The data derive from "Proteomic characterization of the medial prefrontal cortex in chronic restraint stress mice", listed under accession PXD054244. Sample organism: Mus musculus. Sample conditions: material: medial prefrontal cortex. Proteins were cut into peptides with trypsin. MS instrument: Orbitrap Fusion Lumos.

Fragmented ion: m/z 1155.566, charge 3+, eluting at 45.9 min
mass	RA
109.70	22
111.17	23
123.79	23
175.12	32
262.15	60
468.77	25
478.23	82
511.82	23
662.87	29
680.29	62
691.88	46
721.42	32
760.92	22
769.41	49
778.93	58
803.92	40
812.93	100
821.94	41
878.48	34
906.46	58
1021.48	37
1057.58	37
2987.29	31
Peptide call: [+304.2071]-RLSTSSLSSTGSSSLLEDSEDDLLSDSESR [90%]
Theoretical neutral mass: 3463.6610 Da
Share of listed intensity explained: 66%
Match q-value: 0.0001
Species: Mus musculus
Observed mass: 3463.676 Da
Annotation:
175.12 y1
262.15 y2
478.23 y4
680.29 y6
906.46 y8
1021.48 y9
468.77 b6(2+)
662.87 b10(2+)
821.94 b14(2+)
878.48 b15(2+)
2987.29 y29-NH3
769.41 b13-H2O(2+)
812.93 b14-H2O(2+)